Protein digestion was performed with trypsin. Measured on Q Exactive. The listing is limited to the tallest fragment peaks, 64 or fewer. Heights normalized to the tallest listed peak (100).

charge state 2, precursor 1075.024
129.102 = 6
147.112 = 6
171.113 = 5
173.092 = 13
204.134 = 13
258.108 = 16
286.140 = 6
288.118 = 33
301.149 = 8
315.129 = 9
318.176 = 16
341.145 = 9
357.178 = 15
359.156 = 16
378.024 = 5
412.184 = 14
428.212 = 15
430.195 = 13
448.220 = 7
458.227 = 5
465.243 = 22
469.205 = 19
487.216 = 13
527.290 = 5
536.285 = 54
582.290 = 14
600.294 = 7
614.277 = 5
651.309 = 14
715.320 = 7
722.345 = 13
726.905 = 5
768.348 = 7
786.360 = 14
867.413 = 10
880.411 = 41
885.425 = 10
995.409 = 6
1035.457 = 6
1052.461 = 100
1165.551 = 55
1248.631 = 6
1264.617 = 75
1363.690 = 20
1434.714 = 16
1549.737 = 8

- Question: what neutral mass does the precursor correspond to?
  Neutral mass = 2 × (m/z − 1.00728) = 2148.033 Da.

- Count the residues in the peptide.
  It contains 23 residues.

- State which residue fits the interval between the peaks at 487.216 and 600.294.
  gap=113.078; residue=leucine or isoleucine (L/I); residue mass=113.084

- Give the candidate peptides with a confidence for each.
  TADAAGLDAVVLGDGTADAFNGK
Match probability: 0.99

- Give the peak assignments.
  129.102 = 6 [y1-H2O]
147.112 = 6 [y1]
171.113 = 5 [int. GL]
173.092 = 13 [b2]
204.134 = 13 [y2]
258.108 = 16 [int. ADA]
286.140 = 6 [int. GLD]
288.118 = 33 [b3]
301.149 = 8 [y3-NH3]
315.129 = 9 [int. DAAG]
318.176 = 16 [y3]
341.145 = 9 [b4-H2O]
357.178 = 15 [int. AGLD]
359.156 = 16 [b4]
378.024 = 5 [?]
412.184 = 14 [b5-H2O]
428.212 = 15 [?]
430.195 = 13 [b5]
448.220 = 7 [y4-NH3]
458.227 = 5 [?]
465.243 = 22 [y4]
469.205 = 19 [b6-H2O]
487.216 = 13 [b6]
527.290 = 5 [?]
536.285 = 54 [y5]
582.290 = 14 [b7-H2O]
600.294 = 7 [b7]
614.277 = 5 [?]
651.309 = 14 [y6]
715.320 = 7 [b8]
722.345 = 13 [y7]
726.905 = 5 [?]
768.348 = 7 [b9-H2O]
786.360 = 14 [b9]
867.413 = 10 [b10-H2O]
880.411 = 41 [y9]
885.425 = 10 [b10]
995.409 = 6 [?]
1035.457 = 6 [?]
1052.461 = 100 [y11]
1165.551 = 55 [y12]
1248.631 = 6 [?]
1264.617 = 75 [y13]
1363.690 = 20 [y14]
1434.714 = 16 [y15]
1549.737 = 8 [y16]

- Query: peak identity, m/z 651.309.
  m/z 651.309 is due to y6, that is, the last 6 residues (DAFNGK), charge 1+.

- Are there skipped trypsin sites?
  Missed cleavages: none.

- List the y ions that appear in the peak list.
  y1, y2, y3, y4, y5, y6, y7, y9, y11, y12, y13, y14, y15 and y16.